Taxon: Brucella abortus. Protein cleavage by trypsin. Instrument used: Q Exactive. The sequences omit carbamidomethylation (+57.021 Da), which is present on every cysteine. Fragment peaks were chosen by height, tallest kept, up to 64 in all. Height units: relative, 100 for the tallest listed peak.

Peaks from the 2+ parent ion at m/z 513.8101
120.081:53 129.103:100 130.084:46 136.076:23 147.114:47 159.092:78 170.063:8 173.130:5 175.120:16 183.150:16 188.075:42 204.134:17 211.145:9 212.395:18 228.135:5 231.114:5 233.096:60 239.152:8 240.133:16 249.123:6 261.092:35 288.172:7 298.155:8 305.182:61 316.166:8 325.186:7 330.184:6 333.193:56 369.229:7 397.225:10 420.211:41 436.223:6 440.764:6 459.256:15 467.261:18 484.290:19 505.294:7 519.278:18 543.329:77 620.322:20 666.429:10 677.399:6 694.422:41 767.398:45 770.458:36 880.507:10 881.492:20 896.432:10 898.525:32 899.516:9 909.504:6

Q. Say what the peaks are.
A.
129.103 → y1-H2O
130.084 → y1-NH3
147.114 → y1
159.092 → immonium W
183.150 → int. LP-CO
211.145 → int. LP
228.135 → int. NL
239.152 → b2-H2O
240.133 → b2-NH3
316.166 → y2-NH3
325.186 → int. NLP
333.193 → y2
397.225 → int. PLW
440.764 → b7++
467.261 → b4-NH3
484.290 → b4
505.294 → precursor-NH3++
543.329 → y4
666.429 → a6
677.399 → b6-NH3
694.422 → b6
770.458 → y6
880.507 → b7
881.492 → y7-NH3
898.525 → y7

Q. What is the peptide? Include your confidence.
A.
* KQNLPLWK: 99%

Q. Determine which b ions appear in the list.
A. b4, b6 and b7.

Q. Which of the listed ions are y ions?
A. y1, y2, y4, y6 and y7.